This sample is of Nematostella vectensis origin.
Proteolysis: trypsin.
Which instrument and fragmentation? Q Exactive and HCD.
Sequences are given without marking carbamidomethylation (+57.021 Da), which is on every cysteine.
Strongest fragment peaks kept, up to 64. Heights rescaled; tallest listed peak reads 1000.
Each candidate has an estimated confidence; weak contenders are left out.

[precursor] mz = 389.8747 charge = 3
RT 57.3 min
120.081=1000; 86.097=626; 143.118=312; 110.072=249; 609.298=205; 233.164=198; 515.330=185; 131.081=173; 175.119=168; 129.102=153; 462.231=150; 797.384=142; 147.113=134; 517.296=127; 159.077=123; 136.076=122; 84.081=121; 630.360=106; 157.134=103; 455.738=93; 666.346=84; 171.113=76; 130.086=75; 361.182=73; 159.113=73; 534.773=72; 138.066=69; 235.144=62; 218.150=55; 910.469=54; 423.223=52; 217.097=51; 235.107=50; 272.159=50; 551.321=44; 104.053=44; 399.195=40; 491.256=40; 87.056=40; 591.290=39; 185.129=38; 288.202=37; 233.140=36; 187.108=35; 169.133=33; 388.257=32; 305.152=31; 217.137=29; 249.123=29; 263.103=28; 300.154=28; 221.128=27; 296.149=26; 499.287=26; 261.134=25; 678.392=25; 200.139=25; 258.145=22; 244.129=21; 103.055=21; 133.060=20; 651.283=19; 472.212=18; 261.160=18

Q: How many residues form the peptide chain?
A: 10 amino acid residues.

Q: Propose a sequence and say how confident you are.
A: VSALMDKFEK
Assignment confidence: confident, 99%

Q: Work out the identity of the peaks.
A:
y1: 147.113
y3: 423.223
y4: 551.321
y5: 666.346
y6: 797.384
y6(2+): 399.195
y7: 910.469
y7(2+): 455.738
y8(2+): 491.256
y9(2+): 534.773
b2: 187.108
b3: 258.145
y1-H2O: 129.102
y1-NH3: 130.086
a2: 159.113
internal SA-CO: 131.081
internal AL-CO: 157.134
internal SA: 159.077
internal AL: 185.129
internal DK: 244.129
internal SAL: 272.159
imm. K-NH3: 84.081
imm. L/I: 86.097
imm. M: 104.053
imm. F: 120.081

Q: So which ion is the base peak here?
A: m/z 120.081 = imm. F; the immonium ion of phenylalanine.

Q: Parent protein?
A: Charged multivesicular body protein 1b (NEMVEDRAFT_v1g226856, A7S5F7), residues 112 to 121.

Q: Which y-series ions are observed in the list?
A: y1, y3, y4, y5, y6, y7, y8 and y9.